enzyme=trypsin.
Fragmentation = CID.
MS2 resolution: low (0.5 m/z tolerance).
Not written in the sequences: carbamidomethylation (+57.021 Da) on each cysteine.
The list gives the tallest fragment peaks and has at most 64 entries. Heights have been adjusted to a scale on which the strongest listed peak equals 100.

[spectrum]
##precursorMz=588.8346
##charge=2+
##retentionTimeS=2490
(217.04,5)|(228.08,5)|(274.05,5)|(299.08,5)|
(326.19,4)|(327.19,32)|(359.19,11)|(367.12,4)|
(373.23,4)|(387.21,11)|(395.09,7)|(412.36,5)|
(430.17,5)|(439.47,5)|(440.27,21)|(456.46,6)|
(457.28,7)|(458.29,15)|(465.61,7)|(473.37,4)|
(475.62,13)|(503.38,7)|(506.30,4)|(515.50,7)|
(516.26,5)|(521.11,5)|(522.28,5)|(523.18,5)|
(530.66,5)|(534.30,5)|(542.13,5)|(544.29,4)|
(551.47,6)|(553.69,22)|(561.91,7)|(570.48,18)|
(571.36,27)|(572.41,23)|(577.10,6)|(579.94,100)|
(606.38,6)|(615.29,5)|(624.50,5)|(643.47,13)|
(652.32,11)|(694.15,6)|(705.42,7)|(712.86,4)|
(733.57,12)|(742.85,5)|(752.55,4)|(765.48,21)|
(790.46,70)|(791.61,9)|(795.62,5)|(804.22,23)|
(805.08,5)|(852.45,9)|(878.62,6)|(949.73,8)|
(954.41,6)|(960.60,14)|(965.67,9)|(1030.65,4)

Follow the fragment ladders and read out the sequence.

The neutral mass calculated from the precursor m/z 588.8346 and charge 2+ is 1175.655 Da.

y series from the C-terminal end, starting value H2O + H+ (19.018):
y ion 373.23: +354.21 = an unresolved gap
y ion 515.50: +142.27 = a mass that would fit A + A
y ion 572.41: +56.91 = G
y ion 643.47: +71.06 = A
y ion 790.46: +146.99 = F
y ion 960.60: +170.14 = a mass that would fit A + V, or G + L/I
Subtract the last y ion from the whole peptide (MH+): 216.06 = a mass that would fit D + T, or E + S

The b series goes from the N-terminus, and its starting value is a proton (1.007):
b2 217.04: +216.03 = a mass that would fit D + T, or E + S
b3 274.05: +57.01 = G
b4 387.21: +113.16 = L/I
b5 534.30: +147.09 = F
b ion 1030.65: +496.35 = an unresolved gap
MH+ - H2O - last b ion: 128.00 = K/Q

Given the precursor mass, the b ion at 1030.65 and the y ion at 373.23 break bonds that are 226.21 apart: a mass that would fit E + P, or L/I + L/I

Reading, N- to C-terminus: (216.03 Da)GLFAG(142.27 Da)(226.21 Da)(K/Q) (unresolved stretches are given as masses). Each L may be isoleucine.

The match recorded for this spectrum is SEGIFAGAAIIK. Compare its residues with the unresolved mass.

216.03 Da is SE, whose residues add up to 216.075.
142.27 Da is AA, whose residues add up to 142.074.
226.21 Da is II, whose residues add up to 226.168.
Whole peptide: calculated 1175.655 Da, measured 1175.655.

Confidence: 99%
Interpreted peaks: 217.04 b2 | 274.05 b3 | 359.19 a4 | 373.23 y3 | 387.21 b4 | 506.30 a5 | 515.50 y5 | 534.30 b5 | 572.41 y6 | 579.94 precursor-H2O(2+) | 643.47 y7 | 705.42 a8 | 790.46 y8 | 791.61 y8 M+1 | 960.60 y10 | 1030.65 b11